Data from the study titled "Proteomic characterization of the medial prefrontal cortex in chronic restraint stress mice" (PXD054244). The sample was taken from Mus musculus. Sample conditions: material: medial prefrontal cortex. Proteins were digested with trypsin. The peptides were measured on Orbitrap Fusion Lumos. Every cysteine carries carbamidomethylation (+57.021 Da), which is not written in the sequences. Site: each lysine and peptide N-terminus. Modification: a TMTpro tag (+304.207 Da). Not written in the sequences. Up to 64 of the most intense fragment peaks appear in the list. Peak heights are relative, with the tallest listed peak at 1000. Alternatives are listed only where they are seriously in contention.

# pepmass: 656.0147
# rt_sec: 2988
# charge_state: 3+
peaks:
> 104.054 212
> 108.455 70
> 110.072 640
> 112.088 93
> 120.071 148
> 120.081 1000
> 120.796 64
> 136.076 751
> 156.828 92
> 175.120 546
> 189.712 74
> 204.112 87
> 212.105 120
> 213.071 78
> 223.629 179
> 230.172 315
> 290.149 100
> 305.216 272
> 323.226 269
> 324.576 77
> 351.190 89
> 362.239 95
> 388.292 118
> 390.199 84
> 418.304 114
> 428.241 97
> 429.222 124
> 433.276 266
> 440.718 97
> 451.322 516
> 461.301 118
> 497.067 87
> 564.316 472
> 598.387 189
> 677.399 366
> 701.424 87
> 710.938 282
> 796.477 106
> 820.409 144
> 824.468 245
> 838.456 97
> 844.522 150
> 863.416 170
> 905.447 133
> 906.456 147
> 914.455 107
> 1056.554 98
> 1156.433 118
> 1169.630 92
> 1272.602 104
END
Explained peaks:
mz,ion
104.054,immonium M
112.088,immonium R-NH3
120.081,immonium F
136.076,immonium Y
175.120,y_1
223.629,y_3 2+
290.149,y_2
305.216,cleaved tag
390.199,y_6 2+
428.241,y_3-H2O
429.222,y_3-NH3
433.276,b_1
440.718,y_7 2+
564.316,b_2
677.399,b_3
796.477,a_4
824.468,b_4
863.416,y_7-NH3
1169.630,b_7-H2O
1272.602,y_10-NH3
Leading candidate: QMLFYVTAFDRDR (almost certain, 99%)
Modifications: only the fixed ones
Elemental formula: C83[13C]7H137N21[15N]2O24S
Calculated monoisotopic mass: 1965.0103 Da
Mass error: +6.1 ppm
Matched intensity: 53%
Bonds covered: 9 of 12
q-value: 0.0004
Organism: Mus musculus
Precursor neutral mass: 1965.022 Da
Order taken from the database: Y5-V6, A8-D10